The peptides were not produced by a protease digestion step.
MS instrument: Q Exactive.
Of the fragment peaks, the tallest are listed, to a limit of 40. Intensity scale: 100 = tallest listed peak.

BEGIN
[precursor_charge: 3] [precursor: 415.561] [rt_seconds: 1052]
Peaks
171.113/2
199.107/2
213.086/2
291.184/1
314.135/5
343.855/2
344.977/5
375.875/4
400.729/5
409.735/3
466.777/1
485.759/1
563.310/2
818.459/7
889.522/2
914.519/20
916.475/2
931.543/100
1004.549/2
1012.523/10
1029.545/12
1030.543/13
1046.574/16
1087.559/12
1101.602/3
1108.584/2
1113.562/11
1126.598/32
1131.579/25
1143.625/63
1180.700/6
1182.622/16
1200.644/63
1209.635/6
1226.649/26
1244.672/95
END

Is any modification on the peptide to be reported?
None to report.

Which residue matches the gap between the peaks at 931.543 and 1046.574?
Observed difference: 115.031. Matching residue: aspartate (D). Residue mass: 115.027.

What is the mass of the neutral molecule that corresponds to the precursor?
1243.661 Da [(m/z − 1.00728) × 3].

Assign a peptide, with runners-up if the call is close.
TPDHGRHRRL 99%

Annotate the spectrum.
291.184 y4++
931.543 y7+
1046.574 y8+
1143.625 y9+
199.107 b2+
314.135 b3+
914.519 y7-NH3+
1029.545 y8-NH3+
1126.598 y9-NH3+
563.310 y9-H2O++
171.113 a2+
1244.672 parent+
213.086 internal PD
1030.543 y8-NH3+ iso1

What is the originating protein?
Peroxiredoxin-4 (PRDX4, Q13162), residues 11 to 20.